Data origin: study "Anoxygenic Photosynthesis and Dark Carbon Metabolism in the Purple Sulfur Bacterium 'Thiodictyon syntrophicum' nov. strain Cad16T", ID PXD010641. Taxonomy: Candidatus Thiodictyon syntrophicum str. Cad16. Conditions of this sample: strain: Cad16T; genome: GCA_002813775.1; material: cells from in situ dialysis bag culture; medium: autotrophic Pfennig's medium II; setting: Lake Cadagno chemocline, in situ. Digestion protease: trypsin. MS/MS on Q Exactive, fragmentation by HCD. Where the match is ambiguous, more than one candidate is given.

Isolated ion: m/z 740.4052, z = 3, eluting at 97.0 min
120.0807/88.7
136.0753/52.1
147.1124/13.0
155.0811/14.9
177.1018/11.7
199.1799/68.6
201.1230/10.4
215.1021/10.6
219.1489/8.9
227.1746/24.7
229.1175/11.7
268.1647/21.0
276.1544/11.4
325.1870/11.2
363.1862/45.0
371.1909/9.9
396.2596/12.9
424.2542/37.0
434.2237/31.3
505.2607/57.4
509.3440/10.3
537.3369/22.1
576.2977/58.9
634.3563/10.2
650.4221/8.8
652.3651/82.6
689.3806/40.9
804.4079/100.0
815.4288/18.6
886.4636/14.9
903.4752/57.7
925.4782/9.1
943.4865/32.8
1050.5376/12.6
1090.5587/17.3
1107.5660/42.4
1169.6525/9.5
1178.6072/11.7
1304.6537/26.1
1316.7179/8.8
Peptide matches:
1) LIPGIGVLDYAGFVDLAAASEK (0.99)
Calculated monoisotopic mass: 2218.1885 Da
Explained intensity: 78%
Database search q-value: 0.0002
Observed mass: 2218.194 Da
Peak annotations: 120.0807 is Imm-F, 136.0753 is Imm-Y, 147.1124 is y1, 155.0811 is internal PG, 199.1799 is a2, 201.1230 is internal LD-28, 215.1021 is internal VD, 227.1746 is b2, 229.1175 is internal LD, 268.1647 is internal IPG, 276.1544 is y2, 325.1870 is internal PGIG, 363.1862 is y3, 371.1909 is internal DLAA, 424.2542 is internal PGIGV, 434.2237 is y4, 505.2607 is y5, 537.3369 is internal PGIGVL, 576.2977 is y6, 650.4221 is b7, 689.3806 is y7, 804.4079 is y8, 903.4752 is y9, 1050.5376 is y10, 1107.5660 is y11, 1169.6525 is b12, 1178.6072 is y12, 1316.7179 is b13